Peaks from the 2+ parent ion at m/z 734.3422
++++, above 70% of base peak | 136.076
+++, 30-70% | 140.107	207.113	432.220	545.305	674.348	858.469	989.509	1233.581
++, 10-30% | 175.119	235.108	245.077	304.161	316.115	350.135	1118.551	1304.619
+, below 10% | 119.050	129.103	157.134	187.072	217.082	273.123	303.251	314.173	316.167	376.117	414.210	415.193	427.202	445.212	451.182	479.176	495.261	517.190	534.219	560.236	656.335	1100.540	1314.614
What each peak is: 175.119 y1 +R; 304.161 y2 +E; 432.220 y3 +Q; 545.305 y4 +I; 674.348 y5 +E; 858.469 y6 +K[Propionyl]; 989.509 y7 +M; 495.261 y7++; 1118.551 y8 +E; 1233.581 y9 +D; 1304.619 y10 +A; 235.108 b2 +YA; 350.135 b3 +D; 479.176 b4 +E; 414.210 y3-H2O; 415.193 y3-NH3; 656.335 y5-H2O; 1100.540 y8-H2O; 207.113 a2; 451.182 a4; 187.072 internal AD; 217.082 internal DE-CO; 245.077 internal DE; 314.173 internal K[Propionyl]E; 316.115 internal ADE; 316.167 internal MK[Propionyl]; 376.117 internal DEM; 427.202 internal EMK[Propionyl]-H2O; 445.212 internal EMK[Propionyl]; 560.236 internal DEMK[Propionyl]; 136.076 imm Y
Assignment: YADEMK[Propionyl]EIQER
Assignment confidence: 90%
Lower-ranked matches: none found
Modifications: propionylation on K6; Theoretical neutral mass: 1466.6711 Da; Precursor error: -0.9 ppm; Matched intensity: 91%; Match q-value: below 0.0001; From protein: Transcriptional regulator protein Pur-beta (PURB, Q96QR8); Residues: 275-285; Residues whose order the peaks leave open: none

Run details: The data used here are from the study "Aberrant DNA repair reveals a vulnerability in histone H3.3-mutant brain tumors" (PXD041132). The biological source of the sample is Homo sapiens. Conditions of this sample: strain: U2OS; material: cells (histone gel bands from total extract). The proteins had been digested by trypsin. The peptide ions were fragmented by HCD; the mass spectrometer was Q Exactive HF.